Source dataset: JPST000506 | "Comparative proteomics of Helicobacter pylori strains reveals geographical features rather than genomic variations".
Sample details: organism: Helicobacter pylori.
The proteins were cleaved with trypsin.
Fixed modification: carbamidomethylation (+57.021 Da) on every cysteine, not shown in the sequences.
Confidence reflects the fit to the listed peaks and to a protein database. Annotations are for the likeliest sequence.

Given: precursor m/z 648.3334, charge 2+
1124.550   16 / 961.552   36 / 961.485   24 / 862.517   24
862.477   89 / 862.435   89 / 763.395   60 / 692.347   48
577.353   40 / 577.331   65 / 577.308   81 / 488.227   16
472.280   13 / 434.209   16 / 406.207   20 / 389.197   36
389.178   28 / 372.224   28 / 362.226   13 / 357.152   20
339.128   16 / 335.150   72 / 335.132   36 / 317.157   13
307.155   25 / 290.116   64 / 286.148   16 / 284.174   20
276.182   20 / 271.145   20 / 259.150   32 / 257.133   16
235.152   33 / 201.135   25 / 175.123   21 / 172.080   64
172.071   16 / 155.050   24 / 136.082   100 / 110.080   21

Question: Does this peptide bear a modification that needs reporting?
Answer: Nope.

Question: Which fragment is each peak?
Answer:
b2	172.07
b3	335.13
y3-NH3	372.22
a4	406.21
b4	434.21
y4-H2O	472.28
y5	577.33
y6	692.35
y7	763.40
y8	862.48

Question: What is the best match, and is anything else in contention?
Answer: {"GNYVVADSTLTR": 0.99}

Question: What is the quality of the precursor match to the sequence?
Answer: The expected m/z is 648.3331, making the error +0.4 ppm.

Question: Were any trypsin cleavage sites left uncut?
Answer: There are none.

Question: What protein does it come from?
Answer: Cytochrome bc complex cytochrome b subunit (RGC53_03880, A0AAW8XF19, Helicobacter pylori), residues 179 to 190; it is shared, with other genes numbering 32.

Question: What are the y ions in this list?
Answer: y5, y6, y7 and y8.